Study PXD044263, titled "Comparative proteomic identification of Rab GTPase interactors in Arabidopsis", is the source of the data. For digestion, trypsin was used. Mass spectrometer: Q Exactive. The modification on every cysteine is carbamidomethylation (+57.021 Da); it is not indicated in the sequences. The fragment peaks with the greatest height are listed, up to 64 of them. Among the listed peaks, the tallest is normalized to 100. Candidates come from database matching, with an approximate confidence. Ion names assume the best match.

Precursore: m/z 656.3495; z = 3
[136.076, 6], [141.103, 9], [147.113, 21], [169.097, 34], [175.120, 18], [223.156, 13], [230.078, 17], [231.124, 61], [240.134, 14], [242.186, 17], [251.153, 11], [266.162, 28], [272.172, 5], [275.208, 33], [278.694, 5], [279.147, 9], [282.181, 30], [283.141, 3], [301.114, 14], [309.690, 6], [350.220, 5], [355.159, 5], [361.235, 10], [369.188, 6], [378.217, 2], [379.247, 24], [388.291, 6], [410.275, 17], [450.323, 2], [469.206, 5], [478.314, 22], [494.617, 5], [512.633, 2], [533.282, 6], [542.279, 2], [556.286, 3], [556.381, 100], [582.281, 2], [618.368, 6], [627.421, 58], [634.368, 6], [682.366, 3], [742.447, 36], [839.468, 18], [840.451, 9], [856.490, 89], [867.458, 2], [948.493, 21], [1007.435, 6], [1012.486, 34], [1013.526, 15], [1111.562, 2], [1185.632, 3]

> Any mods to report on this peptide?
Yes. The peptide carries the following: oxidation on M6.

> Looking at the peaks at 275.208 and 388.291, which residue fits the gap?
The gap comes to 113.083. The residue that fits is leucine or isoleucine (L/I), residue mass 113.084.

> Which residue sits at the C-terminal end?
It is lysine (K).

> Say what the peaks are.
[(147.113, "y1+"), (275.208, "y2+"), (388.291, "y3+"), (556.381, "y5+"), (278.694, "y5++"), (627.421, "y6+"), (742.447, "y7+"), (856.490, "y8+"), (266.162, "b2+"), (379.247, "b3+"), (478.314, "b4+"), (682.366, "b6+"), (840.451, "b8+"), (1012.486, "b10+"), (1111.562, "b11+"), (556.286, "b11++"), (839.468, "y8-NH3+"), (361.235, "b3-H2O+"), (948.493, "b10-CH4SO+"), (141.103, "int. AP-CO"), (169.097, "int. AP"), (223.156, "int. HI-CO"), (230.078, "int. ND"), (240.134, "int. APA"), (242.186, "int. LK"), (251.153, "int. HI"), (282.181, "int. PAL"), (301.114, "int. NDA"), (350.220, "int. HIV"), (355.159, "int. DAPA"), (410.275, "int. PALK")]

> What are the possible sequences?
KHIVGM(ox)TGDGVNDAPALKK
Match confidence: 0.99

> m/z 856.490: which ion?
Ion: y8+. m/z: 856.490. Corresponds to the last 8 residues (NDAPALKK), charge 1+.

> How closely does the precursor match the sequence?
The computed m/z is 656.3508; the error is therefore -2.0 ppm.

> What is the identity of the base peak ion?
Peak m/z 556.381 -> y5+: the last 5 residues (PALKK), charge 1+.

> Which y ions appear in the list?
y1, y2, y3, y5, y6, y7 and y8.